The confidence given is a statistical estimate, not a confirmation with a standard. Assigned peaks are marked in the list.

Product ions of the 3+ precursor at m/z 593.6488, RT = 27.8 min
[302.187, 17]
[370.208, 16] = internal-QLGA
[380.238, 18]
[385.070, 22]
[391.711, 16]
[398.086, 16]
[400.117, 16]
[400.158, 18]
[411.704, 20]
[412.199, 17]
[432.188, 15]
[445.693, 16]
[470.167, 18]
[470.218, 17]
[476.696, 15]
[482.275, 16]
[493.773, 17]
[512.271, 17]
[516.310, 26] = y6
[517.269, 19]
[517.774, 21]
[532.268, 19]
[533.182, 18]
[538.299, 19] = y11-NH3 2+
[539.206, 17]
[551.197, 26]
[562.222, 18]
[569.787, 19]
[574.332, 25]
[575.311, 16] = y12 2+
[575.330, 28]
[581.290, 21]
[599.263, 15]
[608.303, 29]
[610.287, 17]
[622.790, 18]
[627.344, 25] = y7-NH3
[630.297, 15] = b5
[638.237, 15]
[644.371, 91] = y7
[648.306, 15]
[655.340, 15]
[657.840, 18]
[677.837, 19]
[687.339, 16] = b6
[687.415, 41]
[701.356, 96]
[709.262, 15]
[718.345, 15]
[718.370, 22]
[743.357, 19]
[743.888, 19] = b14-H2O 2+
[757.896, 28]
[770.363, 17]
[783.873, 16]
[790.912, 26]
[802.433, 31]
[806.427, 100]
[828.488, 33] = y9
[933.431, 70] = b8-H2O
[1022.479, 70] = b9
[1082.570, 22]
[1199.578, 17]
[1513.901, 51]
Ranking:
1. TVEK(cam)DGYTALQLGAGAK 0.20
2. (cam)-TVEKDGYTALQLGAGAK 0.15

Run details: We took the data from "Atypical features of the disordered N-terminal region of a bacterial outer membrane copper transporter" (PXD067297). Derived from Caulobacter vibrioides NA1000. Digestion was done with trypsin. Run on timsTOF Pro.